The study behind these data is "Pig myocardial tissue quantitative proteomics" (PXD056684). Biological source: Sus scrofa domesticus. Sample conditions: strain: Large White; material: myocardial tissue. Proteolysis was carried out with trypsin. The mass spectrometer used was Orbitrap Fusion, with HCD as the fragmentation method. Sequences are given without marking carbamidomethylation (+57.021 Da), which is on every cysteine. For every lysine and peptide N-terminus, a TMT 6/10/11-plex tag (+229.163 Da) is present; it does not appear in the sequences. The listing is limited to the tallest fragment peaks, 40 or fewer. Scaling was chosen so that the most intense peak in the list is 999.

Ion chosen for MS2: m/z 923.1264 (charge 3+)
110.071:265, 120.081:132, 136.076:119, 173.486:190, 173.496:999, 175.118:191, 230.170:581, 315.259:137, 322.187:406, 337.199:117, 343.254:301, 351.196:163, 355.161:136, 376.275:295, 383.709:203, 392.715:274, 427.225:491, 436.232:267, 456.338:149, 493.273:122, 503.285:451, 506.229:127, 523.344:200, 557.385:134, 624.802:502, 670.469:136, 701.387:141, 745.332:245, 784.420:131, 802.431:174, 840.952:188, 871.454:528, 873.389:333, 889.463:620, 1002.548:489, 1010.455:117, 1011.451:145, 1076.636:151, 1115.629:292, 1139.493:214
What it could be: {"LCPTTSLLVEGLDEHQMYEFR": "99%"}
PTMs: only the fixed ones; Formula: C119[13C]4H192N29[15N]O38S2; Calculated mass: 2766.3560 Da; Error: +0.5 ppm; Backbone bonds with an ion: 13 of 20
Fragment annotation:
110.071:265 <imm. H>, 120.081:132 <imm. F>, 136.076:119 <imm. Y>, 173.486:190 <unknown>, 173.496:999 <unknown>, 175.118:191 <y1>, 230.170:581 <cleaved tag>, 315.259:137 <a1>, 322.187:406 <y2>, 337.199:117 <unknown>, 343.254:301 <b1>, 351.196:163 <unknown>, 355.161:136 <unknown>, 376.275:295 <unknown>, 383.709:203 <unknown>, 392.715:274 <unknown>, 427.225:491 <unknown>, 436.232:267 <unknown>, 456.338:149 <unknown>, 493.273:122 <unknown>, 503.285:451 <b2>, 506.229:127 <unknown>, 523.344:200 <unknown>, 557.385:134 <unknown>, 624.802:502 <unknown>, 670.469:136 <unknown>, 701.387:141 <b4>, 745.332:245 <y5>, 784.420:131 <b5-H2O>, 802.431:174 <b5>, 840.952:188 <unknown>, 871.454:528 <b6-H2O>, 873.389:333 <y6>, 889.463:620 <b6>, 1002.548:489 <b7>, 1010.455:117 <y7>, 1011.451:145 <y7 iso1>, 1076.636:151 <unknown>, 1115.629:292 <b8>, 1139.493:214 <y8>